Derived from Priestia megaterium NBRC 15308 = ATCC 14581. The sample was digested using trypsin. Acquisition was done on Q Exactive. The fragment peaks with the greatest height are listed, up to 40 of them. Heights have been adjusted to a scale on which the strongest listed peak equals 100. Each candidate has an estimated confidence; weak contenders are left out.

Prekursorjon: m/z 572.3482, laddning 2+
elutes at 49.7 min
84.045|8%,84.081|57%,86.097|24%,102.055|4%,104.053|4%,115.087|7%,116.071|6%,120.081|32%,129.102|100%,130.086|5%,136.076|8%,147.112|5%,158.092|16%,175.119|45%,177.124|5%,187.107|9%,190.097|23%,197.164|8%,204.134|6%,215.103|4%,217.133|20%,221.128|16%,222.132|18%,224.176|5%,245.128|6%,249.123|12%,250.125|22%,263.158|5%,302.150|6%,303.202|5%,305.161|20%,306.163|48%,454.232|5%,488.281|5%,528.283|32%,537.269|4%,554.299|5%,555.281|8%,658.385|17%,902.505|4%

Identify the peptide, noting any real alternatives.
KLPFGIGQVGK (firm)

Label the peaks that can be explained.
y1 147.11
y2 204.13
y3 303.20
y5 488.28
y7 658.39
y9 902.51
y1-H2O 129.10
y1-NH3 130.09
y2-NH3 187.11
b2-H2O 224.18
immonium Q-NH3 84.05
immonium K-NH3 84.08
immonium L/I 86.10
immonium F 120.08

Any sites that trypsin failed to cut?
1 altogether: after K1.

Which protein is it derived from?
Glycine--tRNA ligase (glyS, A0A0B6AN91), residues 191 to 201.

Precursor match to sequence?
The calculated m/z is 572.3479, so the error is +0.6 ppm.

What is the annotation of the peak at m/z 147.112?
m/z 147.112 is labelled y1, which refers to the last residue (K), charge 1+.